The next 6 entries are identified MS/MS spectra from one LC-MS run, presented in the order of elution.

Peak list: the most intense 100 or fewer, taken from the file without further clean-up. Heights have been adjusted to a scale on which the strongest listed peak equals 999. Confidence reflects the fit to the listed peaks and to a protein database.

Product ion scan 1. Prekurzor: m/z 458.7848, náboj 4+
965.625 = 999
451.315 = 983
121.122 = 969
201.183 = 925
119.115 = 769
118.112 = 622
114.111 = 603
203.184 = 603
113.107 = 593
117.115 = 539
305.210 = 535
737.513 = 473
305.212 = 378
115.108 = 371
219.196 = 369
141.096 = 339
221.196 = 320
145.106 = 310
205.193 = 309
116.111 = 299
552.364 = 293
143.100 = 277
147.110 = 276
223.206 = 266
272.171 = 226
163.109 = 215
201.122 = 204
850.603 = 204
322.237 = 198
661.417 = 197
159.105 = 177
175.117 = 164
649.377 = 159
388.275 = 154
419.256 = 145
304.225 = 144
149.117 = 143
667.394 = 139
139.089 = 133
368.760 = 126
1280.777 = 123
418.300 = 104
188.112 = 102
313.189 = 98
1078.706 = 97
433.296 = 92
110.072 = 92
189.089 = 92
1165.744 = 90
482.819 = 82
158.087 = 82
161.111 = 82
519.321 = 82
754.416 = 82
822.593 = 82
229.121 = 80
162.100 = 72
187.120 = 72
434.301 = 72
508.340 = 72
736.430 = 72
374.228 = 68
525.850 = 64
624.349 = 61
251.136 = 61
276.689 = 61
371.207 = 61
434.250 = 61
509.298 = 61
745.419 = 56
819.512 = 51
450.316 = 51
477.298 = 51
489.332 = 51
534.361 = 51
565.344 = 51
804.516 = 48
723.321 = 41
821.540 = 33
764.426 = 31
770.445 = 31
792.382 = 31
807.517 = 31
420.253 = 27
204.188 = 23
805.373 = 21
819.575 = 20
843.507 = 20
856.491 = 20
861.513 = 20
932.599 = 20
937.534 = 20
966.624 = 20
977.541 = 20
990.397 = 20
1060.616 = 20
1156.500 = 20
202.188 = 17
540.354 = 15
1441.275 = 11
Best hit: [+304.2054]-K[+304.2054]LDLSDTK[+304.2054], very high
Mods: an iTRAQ 8-plex tag on the N-terminus, an iTRAQ 8-plex tag on K1 and an iTRAQ 8-plex tag on K8
Chemical formula: C60[13C]21H142N19[15N]3O24
Mass error: -4.5 ppm
Cleavages seen: 7 of 7
Measured neutral mass: 1831.110 Da
Residues whose order the peaks leave open: none
Fragment annotation:
ion	m/z
b3	965.625
y1	451.315
reporter ion	121.122
reporter ion	119.115
reporter ion	118.112
reporter ion	114.111
reporter ion	113.107
reporter ion	117.115
b1	737.513
cleaved tag	305.212
reporter ion	115.108
reporter ion	116.111
y2	552.364
b2	850.603
y3-H2O	649.377
y3	667.394
b6	1280.777
b4	1078.706
b5	1165.744
y4	754.416
a2	822.593
y2^2+	276.689
y5^2+	434.250
y2-H2O	534.361
b3 isotope	966.624

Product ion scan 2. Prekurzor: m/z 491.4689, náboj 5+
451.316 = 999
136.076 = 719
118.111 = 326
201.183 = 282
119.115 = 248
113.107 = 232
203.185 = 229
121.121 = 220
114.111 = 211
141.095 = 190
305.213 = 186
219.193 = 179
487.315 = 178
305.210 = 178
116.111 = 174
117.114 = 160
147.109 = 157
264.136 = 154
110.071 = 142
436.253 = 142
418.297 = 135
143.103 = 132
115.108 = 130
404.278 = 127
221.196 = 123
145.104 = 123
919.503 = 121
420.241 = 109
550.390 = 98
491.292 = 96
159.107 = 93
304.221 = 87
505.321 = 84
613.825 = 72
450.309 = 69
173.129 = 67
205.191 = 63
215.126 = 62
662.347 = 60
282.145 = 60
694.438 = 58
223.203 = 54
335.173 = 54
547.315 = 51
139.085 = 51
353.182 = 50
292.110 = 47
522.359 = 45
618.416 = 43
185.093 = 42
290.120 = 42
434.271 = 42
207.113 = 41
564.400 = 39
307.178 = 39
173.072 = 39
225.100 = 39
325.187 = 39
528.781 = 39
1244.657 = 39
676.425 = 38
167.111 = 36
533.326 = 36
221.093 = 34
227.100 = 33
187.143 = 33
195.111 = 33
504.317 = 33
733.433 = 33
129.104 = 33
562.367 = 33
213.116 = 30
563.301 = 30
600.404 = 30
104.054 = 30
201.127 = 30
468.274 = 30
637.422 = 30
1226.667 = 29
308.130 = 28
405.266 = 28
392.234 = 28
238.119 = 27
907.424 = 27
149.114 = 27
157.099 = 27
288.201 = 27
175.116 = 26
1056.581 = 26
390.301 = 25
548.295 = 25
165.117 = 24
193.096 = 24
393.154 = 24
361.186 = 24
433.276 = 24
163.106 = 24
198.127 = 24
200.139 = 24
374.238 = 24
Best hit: [+304.2054]-LSLEGDHSTPPSAYGSVK[+304.2054], very high
Mods: an iTRAQ 8-plex tag on the N-terminus and an iTRAQ 8-plex tag on K18
Chemical formula: C94[13C]14H173N27[15N]2O35
Mass error: +0.9 ppm
Cleavages seen: 10 of 17
Measured neutral mass: 2452.308 Da
Residues whose order the peaks leave open: E4-D6, S8-T9, P10-Y14
Fragment annotation:
ion	m/z
y1	451.316
imm. Y	136.076
reporter ion	118.111
reporter ion	119.115
reporter ion	113.107
reporter ion	121.121
reporter ion	114.111
cleaved tag	305.213
b2-H2O	487.315
reporter ion	116.111
reporter ion	117.114
internal PPS-H2O	264.136
imm. H	110.071
b1	418.297
reporter ion	115.108
b6	919.503
y2	550.390
b2	505.321
b9-H2O^2+	613.825
b10-H2O^2+	662.347
internal PPS	282.145
y4	694.438
internal PPSA	353.182
b3	618.416
b7^2+	528.781
b9	1244.657
y4-H2O	676.425
b8-H2O^2+	563.301
b3-H2O	600.404
y3	637.422
b7	1056.581
a1	390.301
y8-NH3^2+	548.295

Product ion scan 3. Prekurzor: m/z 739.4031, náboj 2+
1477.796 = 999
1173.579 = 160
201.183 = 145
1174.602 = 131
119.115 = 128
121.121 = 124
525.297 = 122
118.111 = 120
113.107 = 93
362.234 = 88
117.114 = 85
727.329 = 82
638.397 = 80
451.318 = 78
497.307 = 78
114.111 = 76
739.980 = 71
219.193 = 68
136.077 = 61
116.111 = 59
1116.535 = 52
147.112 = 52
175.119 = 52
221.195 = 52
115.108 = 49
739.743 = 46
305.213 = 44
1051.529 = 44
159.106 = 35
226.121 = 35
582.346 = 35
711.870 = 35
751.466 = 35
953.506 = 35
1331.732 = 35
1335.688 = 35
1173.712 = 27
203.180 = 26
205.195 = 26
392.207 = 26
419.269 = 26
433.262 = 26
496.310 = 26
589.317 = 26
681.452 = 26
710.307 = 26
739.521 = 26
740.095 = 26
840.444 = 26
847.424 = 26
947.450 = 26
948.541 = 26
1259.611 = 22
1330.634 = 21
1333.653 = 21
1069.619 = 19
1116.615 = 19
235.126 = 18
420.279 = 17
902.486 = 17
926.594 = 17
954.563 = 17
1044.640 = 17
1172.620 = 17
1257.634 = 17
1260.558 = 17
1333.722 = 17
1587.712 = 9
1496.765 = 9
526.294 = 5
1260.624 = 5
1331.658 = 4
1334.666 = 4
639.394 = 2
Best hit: [+304.2054]-GYLISGSSYAR, high
Mods: an iTRAQ 8-plex tag on the N-terminus
Chemical formula: C59[13C]7H104N17[15N]O20
Mass error: +2.5 ppm
Cleavages seen: 4 of 10
Measured neutral mass: 1476.792 Da
Residues whose order the peaks leave open: S5-A10
Fragment annotation:
ion	m/z
p	1477.796
reporter ion	119.115
reporter ion	121.121
b2	525.297
reporter ion	118.111
reporter ion	113.107
b1	362.234
reporter ion	117.114
a2	497.307
reporter ion	114.111
imm. Y	136.077
reporter ion	116.111
y1	175.119
reporter ion	115.108
cleaved tag	305.213
b4	751.466
y9	953.506
y7-NH3	710.307

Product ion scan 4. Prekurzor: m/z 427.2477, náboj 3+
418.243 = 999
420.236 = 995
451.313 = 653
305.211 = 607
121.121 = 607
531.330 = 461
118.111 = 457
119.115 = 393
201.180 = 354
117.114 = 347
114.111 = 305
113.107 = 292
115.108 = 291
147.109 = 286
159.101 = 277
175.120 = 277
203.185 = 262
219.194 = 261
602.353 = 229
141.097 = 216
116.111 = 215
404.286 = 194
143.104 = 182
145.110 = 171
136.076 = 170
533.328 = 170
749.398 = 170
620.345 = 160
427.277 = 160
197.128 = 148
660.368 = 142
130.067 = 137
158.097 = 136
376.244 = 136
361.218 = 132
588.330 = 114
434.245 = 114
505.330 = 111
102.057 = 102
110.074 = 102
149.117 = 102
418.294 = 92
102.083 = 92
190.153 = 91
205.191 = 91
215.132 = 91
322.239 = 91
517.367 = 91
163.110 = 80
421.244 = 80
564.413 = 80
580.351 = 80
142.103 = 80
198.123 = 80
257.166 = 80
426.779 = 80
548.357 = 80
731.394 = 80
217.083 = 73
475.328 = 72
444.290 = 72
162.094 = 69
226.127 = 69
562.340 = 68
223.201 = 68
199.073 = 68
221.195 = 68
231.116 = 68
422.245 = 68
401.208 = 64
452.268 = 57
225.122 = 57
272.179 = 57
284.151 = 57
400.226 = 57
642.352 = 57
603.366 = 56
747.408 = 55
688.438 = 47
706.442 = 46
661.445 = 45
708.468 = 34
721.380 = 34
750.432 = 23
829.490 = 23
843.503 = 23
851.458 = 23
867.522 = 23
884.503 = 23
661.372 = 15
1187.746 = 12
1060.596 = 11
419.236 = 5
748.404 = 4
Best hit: [+304.2054]-DLSELGSVR, high
Mods: an iTRAQ 8-plex tag on the N-terminus
Chemical formula: C47[13C]7H94N15[15N]O19
Mass error: +9.9 ppm
Cleavages seen: 7 of 8
Measured neutral mass: 1278.721 Da
Residues whose order the peaks leave open: S7-V8
Fragment annotation:
ion	m/z
y4	418.243
b1	420.236
cleaved tag	305.211
reporter ion	121.121
y5	531.330
reporter ion	118.111
reporter ion	119.115
reporter ion	117.114
reporter ion	114.111
reporter ion	113.107
reporter ion	115.108
y1	175.120
b3-H2O	602.353
reporter ion	116.111
b2	533.328
b4	749.398
b3	620.345
y6	660.368
y3	361.218
a2	505.330
imm. E	102.057
p-H2O^3+	421.244
y2-NH3	257.166
b4-H2O	731.394
y4-NH3	401.208
y4-H2O	400.226
y6-H2O	642.352
y7	747.408
y6 isotope	661.372
y7 isotope	748.404

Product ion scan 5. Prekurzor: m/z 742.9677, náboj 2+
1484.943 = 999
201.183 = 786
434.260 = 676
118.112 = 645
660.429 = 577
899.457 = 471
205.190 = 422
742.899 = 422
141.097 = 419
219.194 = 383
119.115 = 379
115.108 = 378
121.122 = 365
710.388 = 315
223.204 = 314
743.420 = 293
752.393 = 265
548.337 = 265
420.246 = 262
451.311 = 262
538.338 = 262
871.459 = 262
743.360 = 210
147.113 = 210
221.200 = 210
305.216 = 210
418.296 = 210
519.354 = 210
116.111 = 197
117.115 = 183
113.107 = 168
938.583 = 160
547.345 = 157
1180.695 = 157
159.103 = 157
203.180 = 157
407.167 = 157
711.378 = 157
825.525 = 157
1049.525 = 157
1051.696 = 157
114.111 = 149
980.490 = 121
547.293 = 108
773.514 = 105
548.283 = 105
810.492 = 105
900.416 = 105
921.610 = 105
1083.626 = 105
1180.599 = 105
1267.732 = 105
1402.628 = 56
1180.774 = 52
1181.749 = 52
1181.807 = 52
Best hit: [+304.2054]-ELLIFNK[+304.2054], high
Mods: an iTRAQ 8-plex tag on the N-terminus and an iTRAQ 8-plex tag on K7
Chemical formula: C56[13C]14H117N15[15N]2O17
Mass error: -1.0 ppm
Cleavages seen: 4 of 6
Measured neutral mass: 1483.921 Da
Residues whose order the peaks leave open: F5-K7
Fragment annotation:
ion	m/z
p	1484.943
b1	434.260
reporter ion	118.112
b3	660.429
reporter ion	119.115
reporter ion	115.108
reporter ion	121.122
y2-NH3	548.337
cleaved tag	305.216
a2	519.354
reporter ion	116.111
reporter ion	117.115
reporter ion	113.107
b2	547.345
y4	825.525
y6	1051.696
reporter ion	114.111
b4	773.514

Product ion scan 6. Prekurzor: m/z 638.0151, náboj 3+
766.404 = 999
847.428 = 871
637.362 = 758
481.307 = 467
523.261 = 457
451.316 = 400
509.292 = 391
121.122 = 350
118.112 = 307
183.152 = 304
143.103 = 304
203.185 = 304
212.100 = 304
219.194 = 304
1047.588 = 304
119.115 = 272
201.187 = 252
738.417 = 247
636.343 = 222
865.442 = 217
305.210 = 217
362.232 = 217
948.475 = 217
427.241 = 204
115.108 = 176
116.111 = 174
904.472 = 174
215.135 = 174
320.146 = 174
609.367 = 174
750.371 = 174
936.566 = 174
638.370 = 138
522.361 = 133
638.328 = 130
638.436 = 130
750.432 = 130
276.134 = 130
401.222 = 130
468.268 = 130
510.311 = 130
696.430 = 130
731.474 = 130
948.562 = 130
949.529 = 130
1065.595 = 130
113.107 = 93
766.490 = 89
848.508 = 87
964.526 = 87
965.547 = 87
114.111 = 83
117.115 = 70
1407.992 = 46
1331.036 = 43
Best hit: [+304.2054]-GFQEVVTPNIFNSR, high
Mods: an iTRAQ 8-plex tag on the N-terminus
Chemical formula: C79[13C]7H134N23[15N]O25
Mass error: +4.1 ppm
Cleavages seen: 8 of 13
Measured neutral mass: 1911.023 Da
Residues whose order the peaks leave open: Q3-E4, F11-R14
Fragment annotation:
ion	m/z
b4	766.404
y7	847.428
a2	481.307
y4	523.261
b2	509.292
reporter ion	121.122
reporter ion	118.112
internal PN	212.100
b7-H2O	1047.588
reporter ion	119.115
y5	636.343
cleaved tag	305.210
b1	362.232
y8	948.475
reporter ion	115.108
reporter ion	116.111
a3	609.367
y6	750.371
internal FQ	276.134
b7	1065.595
reporter ion	113.107
b6	964.526
reporter ion	114.111
reporter ion	117.115

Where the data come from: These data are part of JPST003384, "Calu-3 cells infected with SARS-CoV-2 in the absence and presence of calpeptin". The specimen is from Homo sapiens. Sample details: strain: Calu-3; material: cells. Digestion of the proteins employed trypsin. The mass spectrometer used for acquisition was TripleTOF 5600.